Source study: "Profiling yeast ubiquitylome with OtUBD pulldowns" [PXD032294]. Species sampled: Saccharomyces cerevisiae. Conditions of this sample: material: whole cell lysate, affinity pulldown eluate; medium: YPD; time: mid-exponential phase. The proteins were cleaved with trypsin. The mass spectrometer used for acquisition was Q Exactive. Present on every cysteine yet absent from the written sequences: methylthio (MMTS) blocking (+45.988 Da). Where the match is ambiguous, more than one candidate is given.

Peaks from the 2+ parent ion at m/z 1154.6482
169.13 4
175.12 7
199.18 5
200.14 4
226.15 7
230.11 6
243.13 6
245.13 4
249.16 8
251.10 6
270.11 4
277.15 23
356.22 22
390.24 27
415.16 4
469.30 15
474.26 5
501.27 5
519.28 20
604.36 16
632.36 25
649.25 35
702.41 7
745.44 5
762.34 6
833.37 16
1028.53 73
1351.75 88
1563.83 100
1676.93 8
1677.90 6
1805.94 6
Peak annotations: 175.12 = y1 | 702.41 = y6 | 1028.53 = y9 | 1351.75 = y12 | 1563.83 = y14 | 1805.94 = y16 | 277.15 = b2 | 390.24 = b3 | 632.36 = b5 | 745.44 = b6 | 249.16 = a2 | 604.36 = a5 | 243.13 = int LE | 356.22 = int LLE | 469.30 = int LLEL | 519.28 = int YLLE
Possible identities:
#1 IYLLELPDPLIPNDVSDILR - 90%
Modifications: none
Monoisotopic mass: 2307.2726 Da
Precursor error: +4.0 ppm
Cleavages seen: 9 of 19
Protein: Rho-GTPase-activating protein RGD2 (RGD2, P43556)
Taxon: Saccharomyces cerevisiae
Observed mass: 2307.282 Da